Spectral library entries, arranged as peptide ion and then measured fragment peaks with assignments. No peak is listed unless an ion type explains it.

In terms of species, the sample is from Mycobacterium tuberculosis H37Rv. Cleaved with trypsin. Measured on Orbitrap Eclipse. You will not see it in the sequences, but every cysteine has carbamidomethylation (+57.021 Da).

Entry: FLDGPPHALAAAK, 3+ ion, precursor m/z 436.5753
#1 110.07 (23) (imm(H))
#2 120.08 (100) (imm(F))
#3 129.10 (26) (y(1)-H2O+)
#4 130.09 (25) (y(1)-NH3+)
#5 147.11 (30) (y(1)+)
#6 200.14 (9) (y(2)-H2O+)
#7 201.12 (8) (y(2)-NH3+)
#8 218.15 (9) (y(2)+)
#9 233.17 (37) (a(2)+)
#10 322.19 (19) (int HAL)
#11 389.73 (9) (y(8)++)
#12 438.26 (14) (y(9)++)
#13 466.77 (19) (y(10)++)
#14 544.35 (11) (y(6)+)
#15 778.46 (38) (y(8)+)
How sure: near certain